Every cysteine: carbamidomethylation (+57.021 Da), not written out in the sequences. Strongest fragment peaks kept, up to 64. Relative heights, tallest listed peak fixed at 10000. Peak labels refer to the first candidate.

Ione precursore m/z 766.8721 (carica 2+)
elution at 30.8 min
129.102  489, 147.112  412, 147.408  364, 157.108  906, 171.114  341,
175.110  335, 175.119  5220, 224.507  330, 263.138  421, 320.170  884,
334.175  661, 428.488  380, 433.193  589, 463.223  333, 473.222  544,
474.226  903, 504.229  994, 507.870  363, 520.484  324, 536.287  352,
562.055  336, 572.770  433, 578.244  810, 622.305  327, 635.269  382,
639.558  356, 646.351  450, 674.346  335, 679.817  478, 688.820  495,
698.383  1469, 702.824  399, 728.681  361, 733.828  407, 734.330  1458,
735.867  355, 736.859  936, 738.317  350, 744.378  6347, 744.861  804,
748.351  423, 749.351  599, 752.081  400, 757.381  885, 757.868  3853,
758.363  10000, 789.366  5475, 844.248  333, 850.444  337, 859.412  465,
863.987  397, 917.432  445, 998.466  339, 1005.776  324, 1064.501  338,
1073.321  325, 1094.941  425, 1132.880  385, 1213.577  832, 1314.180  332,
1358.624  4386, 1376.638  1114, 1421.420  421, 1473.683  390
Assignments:
  175.119 y1 +R
  536.287 y4 +FVD
  744.378 y6 +AH
  859.412 y7 +D
  1213.577 y10 +PAW
  1376.638 y11 +Y
  688.820 y11 2+
  320.170 b2 +RY
  674.346 b5 +PAW
  789.366 b6 +D
  572.770 b9 2+ +AHF
  622.305 b10 2+ +V
  1358.624 b11 +D
  679.817 b11 2+
  157.108 y1-H2O
  757.868 p-H2O 2+
  758.363 p-NH3 2+
Putative peptide: RYPAWDAHFVDR 0.99
Calculated mass: 1531.7320 Da
Precursor mass error: -1.6 ppm
Precursor neutral mass: 1531.730 Da

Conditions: Conditions of this sample: run type: standard. Fragmentation mode: HCD. Source: synthetic peptides.